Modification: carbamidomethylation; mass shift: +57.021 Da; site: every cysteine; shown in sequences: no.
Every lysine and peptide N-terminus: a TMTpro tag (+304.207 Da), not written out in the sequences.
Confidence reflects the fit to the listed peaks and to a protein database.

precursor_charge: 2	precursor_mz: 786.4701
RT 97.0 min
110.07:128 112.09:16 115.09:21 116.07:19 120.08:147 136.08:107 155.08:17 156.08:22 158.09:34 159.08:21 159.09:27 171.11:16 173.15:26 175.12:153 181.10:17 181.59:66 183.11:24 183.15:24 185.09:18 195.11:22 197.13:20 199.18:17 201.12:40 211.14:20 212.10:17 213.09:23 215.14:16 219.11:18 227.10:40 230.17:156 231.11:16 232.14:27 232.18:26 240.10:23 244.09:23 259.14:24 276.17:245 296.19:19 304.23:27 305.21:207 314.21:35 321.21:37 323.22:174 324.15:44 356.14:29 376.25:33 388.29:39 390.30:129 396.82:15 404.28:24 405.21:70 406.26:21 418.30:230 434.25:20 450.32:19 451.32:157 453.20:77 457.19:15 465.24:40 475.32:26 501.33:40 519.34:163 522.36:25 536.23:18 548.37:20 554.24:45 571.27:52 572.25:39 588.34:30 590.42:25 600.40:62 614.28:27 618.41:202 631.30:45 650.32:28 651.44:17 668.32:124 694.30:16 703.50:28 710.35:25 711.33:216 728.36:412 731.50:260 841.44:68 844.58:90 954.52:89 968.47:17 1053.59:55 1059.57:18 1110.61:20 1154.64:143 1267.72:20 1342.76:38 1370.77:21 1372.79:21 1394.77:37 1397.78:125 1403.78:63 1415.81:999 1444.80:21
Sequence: LTVLIPPEETR
Match confidence: near certain
Modified residues: only the fixed ones; Theoretical neutral mass: 1570.9255 Da; Error: +0.1 ppm; Intensity explained: 50%; Cleavages seen: 9 of 10; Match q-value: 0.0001; Protein match: Kin of IRRE-like protein 1 (Kirrel1, Q80W68); Residues: 146-156; Observed mass: 1570.926 Da
Peak assignments: 112.09 imm. R-NH3 | 158.09 y1-NH3 | 175.12 y1 | 183.11 internal TV-H2O | 183.15 internal IP-CO | 195.11 internal PP | 201.12 internal TV | 211.14 internal IP | 227.10 internal PE | 259.14 y2-NH3 | 276.17 y2 | 296.19 internal TVL-H2O | 305.21 tag ion | 314.21 internal TVL | 324.15 internal PPE | 356.14 internal PEE | 390.30 a1 | 405.21 y3 | 418.30 b1 | 453.20 internal PPEE | 457.19 internal PEET | 501.33 b2-H2O | 519.34 b2 | 554.24 internal PPEET | 590.42 a3 | 600.40 b3-H2O | 614.28 y5-NH3 | 618.41 b3 | 631.30 y5 | 703.50 a4 | 710.35 y6-H2O | 711.33 y6-NH3 | 728.36 y6 | 731.50 b4 | 841.44 y7 | 844.58 b5 | 954.52 y8 | 1053.59 y9 | 1154.64 y10

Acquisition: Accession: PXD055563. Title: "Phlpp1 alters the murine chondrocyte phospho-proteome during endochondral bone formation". The sample originates from Mus musculus. The sample: material: chondrocytes; extract: total protein (unenriched); fraction: 11. Digest: trypsin. The instrument was Orbitrap Fusion Lumos.